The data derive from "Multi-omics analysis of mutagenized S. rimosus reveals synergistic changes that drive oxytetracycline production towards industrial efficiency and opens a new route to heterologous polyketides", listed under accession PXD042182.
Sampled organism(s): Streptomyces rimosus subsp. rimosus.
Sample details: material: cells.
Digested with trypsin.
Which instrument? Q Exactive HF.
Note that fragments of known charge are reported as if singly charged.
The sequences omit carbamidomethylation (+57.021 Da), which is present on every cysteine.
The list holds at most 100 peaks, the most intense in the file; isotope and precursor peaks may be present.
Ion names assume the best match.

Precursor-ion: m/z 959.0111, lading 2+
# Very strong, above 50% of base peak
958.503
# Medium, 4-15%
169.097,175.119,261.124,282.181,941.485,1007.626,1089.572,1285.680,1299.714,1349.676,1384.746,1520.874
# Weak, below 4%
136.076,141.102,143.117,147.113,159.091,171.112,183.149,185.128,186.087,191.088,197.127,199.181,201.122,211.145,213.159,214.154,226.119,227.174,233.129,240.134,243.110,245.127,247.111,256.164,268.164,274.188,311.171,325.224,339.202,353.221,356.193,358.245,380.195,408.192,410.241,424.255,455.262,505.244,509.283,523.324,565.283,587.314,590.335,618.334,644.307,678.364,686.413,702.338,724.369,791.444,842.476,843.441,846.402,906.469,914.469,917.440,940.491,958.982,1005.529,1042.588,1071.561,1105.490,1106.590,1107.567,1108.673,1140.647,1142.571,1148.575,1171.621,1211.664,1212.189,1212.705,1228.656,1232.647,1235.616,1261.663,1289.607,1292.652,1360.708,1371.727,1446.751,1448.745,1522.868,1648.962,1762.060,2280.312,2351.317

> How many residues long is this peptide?
Residue count: 19.

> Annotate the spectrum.
m/z 175.119: y1+ +R
m/z 274.188: y2+ +V
m/z 565.283: y5+ +SGM(ox)
m/z 678.364: y6+ +L
m/z 791.444: y7+ +L
m/z 906.469: y8+ +D
m/z 1005.529: y9+ +V
m/z 1106.590: y10+ +T
m/z 1235.616: y11+ +E
m/z 1292.652: y12+ +G
m/z 1349.676: y13+ +G
m/z 1448.745: y14+ +V
m/z 227.174: b2+ +LL
m/z 842.476: y8-CH4SO+
m/z 1042.588: y10-CH4SO+
m/z 1089.572: y10-NH3+
m/z 1228.656: y12-CH4SO+
m/z 1285.680: y13-CH4SO+
m/z 1384.746: y14-CH4SO+
m/z 199.181: a2+
m/z 243.110: int. GGQ
m/z 356.193: int. LGGQ

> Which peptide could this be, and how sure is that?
{"LLGGQVGGETVDLLSGM(ox)VR": "very strong"}

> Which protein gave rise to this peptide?
ATP synthase subunit delta (atpH, A0ABY3YYH3), residues 68 to 86.

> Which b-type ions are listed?
b2.

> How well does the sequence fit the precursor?
Calculation gives m/z 959.0091, hence an error of +2.1 ppm.